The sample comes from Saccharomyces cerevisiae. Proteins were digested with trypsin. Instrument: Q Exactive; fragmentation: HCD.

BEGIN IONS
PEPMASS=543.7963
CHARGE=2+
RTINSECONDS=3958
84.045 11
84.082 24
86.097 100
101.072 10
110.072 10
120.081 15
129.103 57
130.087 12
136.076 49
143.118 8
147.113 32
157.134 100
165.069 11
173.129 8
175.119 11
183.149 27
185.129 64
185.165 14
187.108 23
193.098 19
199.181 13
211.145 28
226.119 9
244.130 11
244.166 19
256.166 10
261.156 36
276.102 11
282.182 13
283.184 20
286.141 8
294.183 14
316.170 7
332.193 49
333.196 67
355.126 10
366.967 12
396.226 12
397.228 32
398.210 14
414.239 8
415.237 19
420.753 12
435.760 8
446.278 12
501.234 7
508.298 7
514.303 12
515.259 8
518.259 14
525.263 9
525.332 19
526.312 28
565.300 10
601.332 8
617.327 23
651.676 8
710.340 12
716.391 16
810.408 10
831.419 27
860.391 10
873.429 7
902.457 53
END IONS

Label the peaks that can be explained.
m/z 147.113: y1
m/z 518.259: y4
m/z 617.327: y5
m/z 716.391: y6
m/z 831.419: y7
m/z 902.457: y8
m/z 185.129: b2
m/z 256.166: b3
m/z 129.103: y1-H2O
m/z 130.087: y1-NH3
m/z 244.130: y2-H2O
m/z 501.234: y4-NH3
m/z 157.134: a2
m/z 286.141: int(ADV)
m/z 84.045: Q-NH3 immonium
m/z 84.082: K-NH3 immonium
m/z 86.097: L/I immonium
m/z 101.072: Q immonium

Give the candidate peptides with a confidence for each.
ALADVVQQDK
ID confidence: almost certain, 99%
Close rivals: none

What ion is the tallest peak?
The peak at m/z 86.097 is L/I immonium: the immonium ion of leucine or isoleucine.